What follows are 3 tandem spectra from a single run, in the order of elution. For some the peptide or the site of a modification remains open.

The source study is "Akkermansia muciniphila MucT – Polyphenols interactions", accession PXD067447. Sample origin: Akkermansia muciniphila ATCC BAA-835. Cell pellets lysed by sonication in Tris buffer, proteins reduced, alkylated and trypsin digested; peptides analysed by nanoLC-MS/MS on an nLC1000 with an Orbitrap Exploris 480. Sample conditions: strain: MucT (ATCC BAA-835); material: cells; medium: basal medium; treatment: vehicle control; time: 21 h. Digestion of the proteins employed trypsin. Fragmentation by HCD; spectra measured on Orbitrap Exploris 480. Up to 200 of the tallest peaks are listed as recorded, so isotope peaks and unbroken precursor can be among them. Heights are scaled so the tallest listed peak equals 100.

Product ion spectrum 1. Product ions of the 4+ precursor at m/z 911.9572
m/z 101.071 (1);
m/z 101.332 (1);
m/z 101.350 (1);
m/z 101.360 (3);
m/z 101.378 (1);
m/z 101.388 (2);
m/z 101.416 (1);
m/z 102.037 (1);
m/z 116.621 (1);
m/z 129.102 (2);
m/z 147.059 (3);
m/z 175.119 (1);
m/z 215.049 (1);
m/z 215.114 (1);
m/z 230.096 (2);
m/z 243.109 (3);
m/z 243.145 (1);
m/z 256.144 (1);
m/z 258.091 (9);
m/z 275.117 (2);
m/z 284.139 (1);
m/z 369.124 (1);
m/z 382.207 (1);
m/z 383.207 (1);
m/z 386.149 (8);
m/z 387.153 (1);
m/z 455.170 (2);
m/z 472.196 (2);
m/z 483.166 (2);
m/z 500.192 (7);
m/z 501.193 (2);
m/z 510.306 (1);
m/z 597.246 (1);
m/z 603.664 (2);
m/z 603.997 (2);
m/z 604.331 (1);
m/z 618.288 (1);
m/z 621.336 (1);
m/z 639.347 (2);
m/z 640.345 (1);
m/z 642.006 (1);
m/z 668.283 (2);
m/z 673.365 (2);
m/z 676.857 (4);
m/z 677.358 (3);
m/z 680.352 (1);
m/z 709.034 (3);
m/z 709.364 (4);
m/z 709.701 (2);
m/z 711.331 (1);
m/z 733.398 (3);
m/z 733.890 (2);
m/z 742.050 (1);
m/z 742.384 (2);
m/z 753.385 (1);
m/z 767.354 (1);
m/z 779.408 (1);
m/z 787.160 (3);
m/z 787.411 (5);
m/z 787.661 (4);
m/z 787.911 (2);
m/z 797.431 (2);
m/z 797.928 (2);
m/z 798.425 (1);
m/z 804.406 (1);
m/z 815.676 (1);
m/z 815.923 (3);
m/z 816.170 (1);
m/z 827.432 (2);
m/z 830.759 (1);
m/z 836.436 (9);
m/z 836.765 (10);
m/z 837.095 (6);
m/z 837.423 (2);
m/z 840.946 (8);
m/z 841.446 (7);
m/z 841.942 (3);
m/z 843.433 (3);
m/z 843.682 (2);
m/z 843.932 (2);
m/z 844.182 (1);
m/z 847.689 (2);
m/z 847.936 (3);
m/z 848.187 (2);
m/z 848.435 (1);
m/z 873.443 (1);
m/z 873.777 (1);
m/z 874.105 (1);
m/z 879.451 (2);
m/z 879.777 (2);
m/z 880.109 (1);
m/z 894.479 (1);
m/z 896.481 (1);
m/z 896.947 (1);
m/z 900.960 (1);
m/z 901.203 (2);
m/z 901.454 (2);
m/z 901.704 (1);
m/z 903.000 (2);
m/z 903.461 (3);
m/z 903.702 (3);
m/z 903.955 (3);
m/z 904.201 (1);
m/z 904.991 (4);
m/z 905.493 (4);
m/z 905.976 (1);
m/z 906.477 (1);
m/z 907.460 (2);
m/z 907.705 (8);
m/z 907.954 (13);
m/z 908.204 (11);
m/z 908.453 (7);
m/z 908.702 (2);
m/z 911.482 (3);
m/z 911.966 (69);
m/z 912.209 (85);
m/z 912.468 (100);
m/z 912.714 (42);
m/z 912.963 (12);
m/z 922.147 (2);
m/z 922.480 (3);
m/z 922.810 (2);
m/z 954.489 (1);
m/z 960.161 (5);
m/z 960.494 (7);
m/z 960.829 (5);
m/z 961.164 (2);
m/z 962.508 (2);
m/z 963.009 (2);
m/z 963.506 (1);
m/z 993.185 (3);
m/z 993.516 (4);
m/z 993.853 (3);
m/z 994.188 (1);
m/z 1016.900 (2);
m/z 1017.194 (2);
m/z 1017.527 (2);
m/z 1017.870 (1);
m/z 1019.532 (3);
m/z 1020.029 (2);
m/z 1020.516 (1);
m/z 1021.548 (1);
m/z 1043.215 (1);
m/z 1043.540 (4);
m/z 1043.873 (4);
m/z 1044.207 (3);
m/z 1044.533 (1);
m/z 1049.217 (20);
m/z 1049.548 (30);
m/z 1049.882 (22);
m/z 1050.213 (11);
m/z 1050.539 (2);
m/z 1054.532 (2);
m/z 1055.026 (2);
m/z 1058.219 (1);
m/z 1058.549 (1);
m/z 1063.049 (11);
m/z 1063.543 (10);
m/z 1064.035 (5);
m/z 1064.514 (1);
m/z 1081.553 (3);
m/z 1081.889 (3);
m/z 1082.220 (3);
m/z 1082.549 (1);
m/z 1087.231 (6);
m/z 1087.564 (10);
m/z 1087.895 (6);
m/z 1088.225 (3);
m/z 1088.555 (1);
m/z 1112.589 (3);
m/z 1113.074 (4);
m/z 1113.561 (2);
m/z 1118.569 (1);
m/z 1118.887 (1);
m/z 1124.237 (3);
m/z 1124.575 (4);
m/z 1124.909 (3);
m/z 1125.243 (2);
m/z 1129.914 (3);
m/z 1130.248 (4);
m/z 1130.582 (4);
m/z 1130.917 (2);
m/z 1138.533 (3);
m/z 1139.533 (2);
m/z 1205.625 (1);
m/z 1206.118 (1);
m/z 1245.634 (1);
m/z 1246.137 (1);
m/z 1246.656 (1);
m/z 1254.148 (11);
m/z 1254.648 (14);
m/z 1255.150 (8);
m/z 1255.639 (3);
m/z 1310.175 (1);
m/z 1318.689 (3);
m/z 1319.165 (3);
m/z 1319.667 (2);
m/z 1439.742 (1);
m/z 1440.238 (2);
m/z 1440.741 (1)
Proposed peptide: unknown
Precursor neutral mass: 3643.800 Da

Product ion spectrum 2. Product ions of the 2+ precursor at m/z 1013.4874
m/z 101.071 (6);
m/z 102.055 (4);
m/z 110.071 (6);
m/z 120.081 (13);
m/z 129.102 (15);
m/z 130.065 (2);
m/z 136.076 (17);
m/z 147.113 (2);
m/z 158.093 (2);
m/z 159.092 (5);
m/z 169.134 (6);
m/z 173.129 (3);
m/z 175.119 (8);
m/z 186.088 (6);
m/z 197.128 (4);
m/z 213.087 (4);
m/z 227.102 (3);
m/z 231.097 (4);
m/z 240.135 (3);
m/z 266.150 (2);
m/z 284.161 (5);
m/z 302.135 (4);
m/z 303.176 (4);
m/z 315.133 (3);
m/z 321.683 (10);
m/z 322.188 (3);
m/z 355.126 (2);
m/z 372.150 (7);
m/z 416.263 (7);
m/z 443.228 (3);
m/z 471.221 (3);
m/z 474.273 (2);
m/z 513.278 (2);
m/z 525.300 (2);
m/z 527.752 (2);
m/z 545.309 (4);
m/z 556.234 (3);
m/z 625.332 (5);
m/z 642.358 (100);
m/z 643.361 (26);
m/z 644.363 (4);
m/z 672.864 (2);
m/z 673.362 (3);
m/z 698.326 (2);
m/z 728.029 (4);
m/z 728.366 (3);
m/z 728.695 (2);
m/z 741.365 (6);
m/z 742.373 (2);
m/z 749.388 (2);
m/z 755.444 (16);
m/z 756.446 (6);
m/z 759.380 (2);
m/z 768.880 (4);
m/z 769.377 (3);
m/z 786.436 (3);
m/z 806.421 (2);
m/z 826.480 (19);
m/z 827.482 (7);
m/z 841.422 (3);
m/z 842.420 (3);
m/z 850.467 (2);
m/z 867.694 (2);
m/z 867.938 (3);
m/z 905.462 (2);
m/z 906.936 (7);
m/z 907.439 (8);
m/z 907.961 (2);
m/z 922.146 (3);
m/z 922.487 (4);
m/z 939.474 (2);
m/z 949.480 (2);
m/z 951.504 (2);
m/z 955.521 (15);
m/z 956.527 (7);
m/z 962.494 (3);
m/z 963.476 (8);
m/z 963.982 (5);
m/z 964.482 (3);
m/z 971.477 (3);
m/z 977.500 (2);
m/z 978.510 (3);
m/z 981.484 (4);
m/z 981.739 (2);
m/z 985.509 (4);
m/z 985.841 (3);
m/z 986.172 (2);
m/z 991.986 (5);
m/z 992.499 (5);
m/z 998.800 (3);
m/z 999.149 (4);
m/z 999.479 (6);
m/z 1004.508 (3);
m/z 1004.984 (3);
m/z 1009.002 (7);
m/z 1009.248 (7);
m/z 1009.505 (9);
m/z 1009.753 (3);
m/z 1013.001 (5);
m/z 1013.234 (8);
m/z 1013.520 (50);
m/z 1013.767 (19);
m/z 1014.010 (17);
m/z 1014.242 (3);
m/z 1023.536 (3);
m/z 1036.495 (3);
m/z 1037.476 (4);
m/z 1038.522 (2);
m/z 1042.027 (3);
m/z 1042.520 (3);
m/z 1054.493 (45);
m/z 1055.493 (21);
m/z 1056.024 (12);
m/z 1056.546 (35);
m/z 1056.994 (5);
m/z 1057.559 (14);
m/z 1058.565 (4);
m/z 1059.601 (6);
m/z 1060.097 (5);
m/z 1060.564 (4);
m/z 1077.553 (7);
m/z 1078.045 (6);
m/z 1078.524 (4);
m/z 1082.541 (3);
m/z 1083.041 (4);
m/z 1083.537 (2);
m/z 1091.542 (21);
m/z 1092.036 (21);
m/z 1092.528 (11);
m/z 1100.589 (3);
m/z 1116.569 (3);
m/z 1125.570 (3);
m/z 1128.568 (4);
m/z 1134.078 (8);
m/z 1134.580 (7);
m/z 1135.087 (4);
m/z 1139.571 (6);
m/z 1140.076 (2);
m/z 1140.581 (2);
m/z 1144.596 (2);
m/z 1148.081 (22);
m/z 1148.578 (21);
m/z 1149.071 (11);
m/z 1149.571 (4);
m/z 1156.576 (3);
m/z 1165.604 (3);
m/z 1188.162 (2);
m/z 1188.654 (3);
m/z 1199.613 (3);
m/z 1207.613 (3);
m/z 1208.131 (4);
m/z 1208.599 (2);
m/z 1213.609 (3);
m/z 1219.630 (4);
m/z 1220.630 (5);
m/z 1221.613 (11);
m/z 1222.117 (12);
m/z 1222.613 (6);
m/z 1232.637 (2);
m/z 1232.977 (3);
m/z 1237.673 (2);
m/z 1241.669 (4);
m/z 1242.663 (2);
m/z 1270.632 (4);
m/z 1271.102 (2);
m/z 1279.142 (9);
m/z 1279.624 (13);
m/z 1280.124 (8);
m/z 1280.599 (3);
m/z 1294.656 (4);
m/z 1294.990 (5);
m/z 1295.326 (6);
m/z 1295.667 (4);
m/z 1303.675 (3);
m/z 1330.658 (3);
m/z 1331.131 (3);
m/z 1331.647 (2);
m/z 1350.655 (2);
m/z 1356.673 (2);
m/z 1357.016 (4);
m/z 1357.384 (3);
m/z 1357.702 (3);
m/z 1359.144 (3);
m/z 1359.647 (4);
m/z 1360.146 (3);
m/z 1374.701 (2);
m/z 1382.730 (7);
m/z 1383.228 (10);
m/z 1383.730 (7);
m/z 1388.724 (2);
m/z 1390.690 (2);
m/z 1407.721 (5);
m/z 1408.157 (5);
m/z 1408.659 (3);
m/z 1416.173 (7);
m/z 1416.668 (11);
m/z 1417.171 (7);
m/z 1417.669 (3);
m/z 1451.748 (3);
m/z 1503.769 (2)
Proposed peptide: no peptide assigned
Precursor neutral mass: 2024.960 Da
Part of the spectrum fits: QRVENNPTDPQTRFELGQALFDCGNYTEAIPELQR [z=4] - y1 175.119, y2 303.176, y3 416.263, b4 513.278, y5 642.358, b6 741.365, y6 755.444, y7 826.480, y8 955.521, b9 1054.493, y10 1219.630, y12 1390.690

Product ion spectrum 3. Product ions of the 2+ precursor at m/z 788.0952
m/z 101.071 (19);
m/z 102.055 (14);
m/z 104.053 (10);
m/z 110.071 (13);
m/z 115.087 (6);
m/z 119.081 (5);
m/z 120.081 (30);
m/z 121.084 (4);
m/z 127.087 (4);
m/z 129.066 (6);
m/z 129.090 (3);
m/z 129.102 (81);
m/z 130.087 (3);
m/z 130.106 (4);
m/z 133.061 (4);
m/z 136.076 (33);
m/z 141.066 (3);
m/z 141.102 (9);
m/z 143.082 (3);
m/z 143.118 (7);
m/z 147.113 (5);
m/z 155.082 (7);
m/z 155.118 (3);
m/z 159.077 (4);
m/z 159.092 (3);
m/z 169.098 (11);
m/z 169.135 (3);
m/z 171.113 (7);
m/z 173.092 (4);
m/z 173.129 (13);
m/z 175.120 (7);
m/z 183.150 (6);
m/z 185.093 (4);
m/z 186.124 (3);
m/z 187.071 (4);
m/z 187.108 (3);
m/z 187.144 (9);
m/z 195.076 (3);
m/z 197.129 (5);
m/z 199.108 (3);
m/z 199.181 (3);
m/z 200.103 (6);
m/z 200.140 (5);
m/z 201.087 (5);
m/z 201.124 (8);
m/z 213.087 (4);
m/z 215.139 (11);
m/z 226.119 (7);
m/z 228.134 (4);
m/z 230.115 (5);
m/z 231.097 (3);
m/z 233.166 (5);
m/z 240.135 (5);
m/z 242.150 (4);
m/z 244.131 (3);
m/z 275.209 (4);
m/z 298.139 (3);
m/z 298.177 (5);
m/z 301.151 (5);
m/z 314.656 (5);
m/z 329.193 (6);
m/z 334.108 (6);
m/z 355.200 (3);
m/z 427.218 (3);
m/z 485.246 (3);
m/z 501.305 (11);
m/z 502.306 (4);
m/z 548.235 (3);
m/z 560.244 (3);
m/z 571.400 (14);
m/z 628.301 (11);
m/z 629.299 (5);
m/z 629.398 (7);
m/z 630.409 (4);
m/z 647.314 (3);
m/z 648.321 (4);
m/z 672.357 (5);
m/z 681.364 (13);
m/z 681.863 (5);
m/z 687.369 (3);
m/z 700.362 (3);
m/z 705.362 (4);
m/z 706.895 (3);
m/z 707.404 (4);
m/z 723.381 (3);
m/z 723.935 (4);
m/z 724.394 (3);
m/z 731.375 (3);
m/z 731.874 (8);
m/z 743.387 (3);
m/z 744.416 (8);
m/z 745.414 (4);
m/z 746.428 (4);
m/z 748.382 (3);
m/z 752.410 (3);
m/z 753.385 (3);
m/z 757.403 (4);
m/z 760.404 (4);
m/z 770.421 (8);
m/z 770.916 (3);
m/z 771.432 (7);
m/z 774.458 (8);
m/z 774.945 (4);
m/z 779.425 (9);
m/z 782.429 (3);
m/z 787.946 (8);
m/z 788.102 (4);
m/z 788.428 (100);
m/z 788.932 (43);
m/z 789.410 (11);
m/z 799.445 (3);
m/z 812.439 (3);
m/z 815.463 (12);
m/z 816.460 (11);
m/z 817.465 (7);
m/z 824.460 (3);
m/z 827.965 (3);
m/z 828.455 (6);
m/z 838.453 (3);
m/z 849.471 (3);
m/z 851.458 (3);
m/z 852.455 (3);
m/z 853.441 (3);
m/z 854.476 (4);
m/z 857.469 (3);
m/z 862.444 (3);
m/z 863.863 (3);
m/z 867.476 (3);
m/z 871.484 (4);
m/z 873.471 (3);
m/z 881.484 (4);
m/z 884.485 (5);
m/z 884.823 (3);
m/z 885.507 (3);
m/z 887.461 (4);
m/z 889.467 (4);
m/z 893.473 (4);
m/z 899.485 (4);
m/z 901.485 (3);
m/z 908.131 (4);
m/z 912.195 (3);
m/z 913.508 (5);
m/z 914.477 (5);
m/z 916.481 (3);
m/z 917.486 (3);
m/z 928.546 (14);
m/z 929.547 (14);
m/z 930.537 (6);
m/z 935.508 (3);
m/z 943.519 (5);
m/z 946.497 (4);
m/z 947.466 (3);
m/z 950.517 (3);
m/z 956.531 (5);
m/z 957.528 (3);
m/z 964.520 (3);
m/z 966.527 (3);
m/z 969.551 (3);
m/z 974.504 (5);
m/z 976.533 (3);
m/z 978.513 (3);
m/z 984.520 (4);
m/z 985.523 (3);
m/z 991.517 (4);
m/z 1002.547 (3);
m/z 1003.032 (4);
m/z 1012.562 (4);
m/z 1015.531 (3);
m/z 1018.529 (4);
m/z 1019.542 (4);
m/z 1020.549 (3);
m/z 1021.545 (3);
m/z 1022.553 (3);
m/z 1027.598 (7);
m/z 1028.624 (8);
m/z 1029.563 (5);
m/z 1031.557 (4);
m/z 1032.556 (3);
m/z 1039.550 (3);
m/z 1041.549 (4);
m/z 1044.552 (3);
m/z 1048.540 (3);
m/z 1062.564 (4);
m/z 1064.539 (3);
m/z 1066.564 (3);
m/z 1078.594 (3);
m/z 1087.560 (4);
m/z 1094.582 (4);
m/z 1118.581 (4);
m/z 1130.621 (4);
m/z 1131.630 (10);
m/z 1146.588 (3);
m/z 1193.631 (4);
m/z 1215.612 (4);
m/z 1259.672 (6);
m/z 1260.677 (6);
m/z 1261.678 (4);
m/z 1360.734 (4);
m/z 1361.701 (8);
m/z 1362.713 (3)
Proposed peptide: unknown
Precursor neutral mass: 1574.176 Da